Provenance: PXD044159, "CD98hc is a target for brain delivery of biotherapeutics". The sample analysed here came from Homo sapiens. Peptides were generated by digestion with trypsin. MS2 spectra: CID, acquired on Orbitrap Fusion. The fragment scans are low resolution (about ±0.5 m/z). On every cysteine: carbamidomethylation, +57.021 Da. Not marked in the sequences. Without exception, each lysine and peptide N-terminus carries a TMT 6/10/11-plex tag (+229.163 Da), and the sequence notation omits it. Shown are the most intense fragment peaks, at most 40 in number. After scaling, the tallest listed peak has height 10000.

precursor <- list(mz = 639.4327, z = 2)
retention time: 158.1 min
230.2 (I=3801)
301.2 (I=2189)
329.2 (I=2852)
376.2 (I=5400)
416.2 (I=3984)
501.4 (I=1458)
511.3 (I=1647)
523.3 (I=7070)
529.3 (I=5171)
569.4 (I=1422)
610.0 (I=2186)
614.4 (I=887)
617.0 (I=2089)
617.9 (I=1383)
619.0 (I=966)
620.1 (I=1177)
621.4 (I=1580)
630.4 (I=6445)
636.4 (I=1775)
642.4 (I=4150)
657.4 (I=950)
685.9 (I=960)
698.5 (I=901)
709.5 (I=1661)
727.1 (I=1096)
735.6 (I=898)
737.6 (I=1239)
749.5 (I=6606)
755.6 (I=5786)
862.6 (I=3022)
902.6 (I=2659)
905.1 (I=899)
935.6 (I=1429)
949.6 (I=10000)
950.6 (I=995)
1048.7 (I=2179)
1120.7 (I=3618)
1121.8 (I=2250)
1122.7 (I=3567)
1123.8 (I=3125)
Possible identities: {"VSILLFK": "low", "VSLLIFK": "low"}
Mass alone cannot separate the I and L versions.
Measured neutral mass: 1276.851 Da
Peak annotations (best match):
301.2  a1
329.2  b1
376.2  y1
416.2  b2
501.4  a3
511.3  b3-H2O
523.3  y2
529.3  b3
614.4  a4
630.4  p-H2O 2+
636.4  y3
642.4  b4
749.5  y4
755.6  b5
862.6  y5
902.6  b6
949.6  y6
950.6  y6 isotope